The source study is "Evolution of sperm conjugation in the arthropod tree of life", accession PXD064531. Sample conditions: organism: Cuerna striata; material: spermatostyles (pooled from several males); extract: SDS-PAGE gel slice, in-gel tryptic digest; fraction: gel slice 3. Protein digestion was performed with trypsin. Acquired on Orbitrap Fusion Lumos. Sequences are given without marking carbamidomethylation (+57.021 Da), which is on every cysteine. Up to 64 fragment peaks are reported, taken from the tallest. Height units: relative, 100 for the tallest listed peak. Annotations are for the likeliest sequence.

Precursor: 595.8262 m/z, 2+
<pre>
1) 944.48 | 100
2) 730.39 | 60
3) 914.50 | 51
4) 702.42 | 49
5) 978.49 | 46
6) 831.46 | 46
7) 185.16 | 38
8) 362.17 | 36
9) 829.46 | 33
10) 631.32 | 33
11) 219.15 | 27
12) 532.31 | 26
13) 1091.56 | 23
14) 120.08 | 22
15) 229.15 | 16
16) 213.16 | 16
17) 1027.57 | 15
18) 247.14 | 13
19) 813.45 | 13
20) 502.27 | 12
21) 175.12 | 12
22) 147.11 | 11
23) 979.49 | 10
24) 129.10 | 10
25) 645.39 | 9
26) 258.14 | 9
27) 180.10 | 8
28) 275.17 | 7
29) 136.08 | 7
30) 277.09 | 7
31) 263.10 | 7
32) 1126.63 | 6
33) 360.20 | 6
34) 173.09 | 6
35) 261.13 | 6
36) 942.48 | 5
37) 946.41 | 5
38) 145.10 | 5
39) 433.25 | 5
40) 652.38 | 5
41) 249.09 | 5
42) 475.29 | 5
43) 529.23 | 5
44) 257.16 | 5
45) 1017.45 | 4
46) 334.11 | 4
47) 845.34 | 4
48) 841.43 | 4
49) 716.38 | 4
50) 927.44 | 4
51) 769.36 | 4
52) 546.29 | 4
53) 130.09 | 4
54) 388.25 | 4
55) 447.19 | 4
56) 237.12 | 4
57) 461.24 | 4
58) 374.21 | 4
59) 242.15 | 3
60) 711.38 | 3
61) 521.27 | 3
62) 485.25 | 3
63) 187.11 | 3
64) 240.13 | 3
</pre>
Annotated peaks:
- y(1) +K, 147.11
- y(2) +Q, 275.17
- y(3) +L, 388.25
- y(4) +S, 475.29
- y(5) +G, 532.31
- y(6) +L, 645.39
- y(7) +G, 702.42
- y(8) +E, 831.46
- y(9) +M(+15.99), 978.49
- y(10) 2+ +L, 546.29
- b(2) +VL, 213.16
- b(3) +M(+15.99), 360.20
- y(1)-H2O, 129.10
- y(1)-NH3, 130.09
- y(2)-H2O, 257.16
- y(2)-NH3, 258.14
- y(8)-H2O, 813.45
- y(9)-CH4SO, 914.50
- y(10)-CH4SO, 1027.57
- a(2), 185.16
- internal-M(+15.99)EG, 334.11
- internal-LM(+15.99)EG, 447.19
Proposed peptides:
1. VLM(+15.99)EGLGSLQK (99%)
Modified residues: oxidation on M3; Precursor error: +0.2 ppm; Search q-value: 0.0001; From protein: (S)-3-amino-2-methylpropionate transaminase (g.39442, A0A1B6FKA1); Position in protein: 412-422; Precursor neutral mass: 1189.638 Da